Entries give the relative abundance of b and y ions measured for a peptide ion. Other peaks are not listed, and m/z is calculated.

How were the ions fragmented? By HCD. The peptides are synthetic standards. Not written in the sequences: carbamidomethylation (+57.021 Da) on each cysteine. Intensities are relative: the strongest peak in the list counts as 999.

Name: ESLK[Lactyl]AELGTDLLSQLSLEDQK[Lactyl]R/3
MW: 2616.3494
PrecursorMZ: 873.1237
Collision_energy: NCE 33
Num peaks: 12
175.119 566 y1
217.082 999 b2
330.166 125 b3
503.294 145 y3
618.321 155 y4
747.363 368 y5
843.446 113 b7
860.447 278 y6
947.479 635 y7
1060.563 178 y8
1275.654 277 y10
1342.710 244 b12

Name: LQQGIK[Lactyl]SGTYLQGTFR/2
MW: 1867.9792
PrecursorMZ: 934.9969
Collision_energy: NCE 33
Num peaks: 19
175.119 219 y1
242.150 430 b2
322.187 59 y2
370.208 86 b3
423.235 30 y3
427.230 129 b4
480.257 213 y4
540.314 43 b5
608.315 159 y5
721.399 132 y6
740.430 17 b6
884.462 154 y7
985.510 98 y8
1042.532 474 y9
1129.564 999 y10
1329.680 910 y11
1442.764 115 y12
1499.785 431 y13
1627.844 193 y14

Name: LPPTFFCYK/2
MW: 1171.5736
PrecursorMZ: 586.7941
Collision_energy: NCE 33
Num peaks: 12
147.113 67 y1
211.144 160 b2
310.176 59 y2
409.245 7 b4
470.207 180 y3
481.726 273 y7^2
530.252 667 y8^2
617.275 153 y4
764.344 184 y5
865.391 211 y6
962.444 999 y7
1059.497 69 y8